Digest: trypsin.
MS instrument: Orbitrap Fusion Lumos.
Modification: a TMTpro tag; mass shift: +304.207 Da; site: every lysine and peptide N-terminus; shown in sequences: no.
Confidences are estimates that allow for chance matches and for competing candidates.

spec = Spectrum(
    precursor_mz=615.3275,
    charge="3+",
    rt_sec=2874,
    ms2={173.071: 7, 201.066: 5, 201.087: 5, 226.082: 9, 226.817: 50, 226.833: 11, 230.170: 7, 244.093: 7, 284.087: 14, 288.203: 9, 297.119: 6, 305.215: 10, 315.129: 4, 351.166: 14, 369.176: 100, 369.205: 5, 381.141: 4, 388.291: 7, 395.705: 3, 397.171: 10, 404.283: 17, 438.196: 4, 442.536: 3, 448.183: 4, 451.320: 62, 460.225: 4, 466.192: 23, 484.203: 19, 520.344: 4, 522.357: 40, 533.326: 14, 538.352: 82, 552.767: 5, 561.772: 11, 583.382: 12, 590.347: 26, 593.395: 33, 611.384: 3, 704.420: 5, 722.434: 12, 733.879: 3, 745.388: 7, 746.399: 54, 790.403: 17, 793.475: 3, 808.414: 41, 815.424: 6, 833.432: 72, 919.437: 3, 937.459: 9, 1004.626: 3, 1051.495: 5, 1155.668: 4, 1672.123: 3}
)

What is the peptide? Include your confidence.
VEGW(+31.99)ENAEAAK
Confidence: probable

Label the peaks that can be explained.
451.32  y1+
808.41  b4+
522.36  y2+
593.40  y3+
590.35  b3+
790.40  b4-H2O+
404.28  b1+
533.33  b2+
722.43  y4+
305.22  tag ion
937.46  b5+
297.12  int. ENA-H2O
1051.50  b6+
704.42  y4-H2O+
315.13  int. ENA
793.48  y5+

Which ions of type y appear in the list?
y1, y2, y3, y4 and y5.

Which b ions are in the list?
b1, b2, b3, b4, b5 and b6.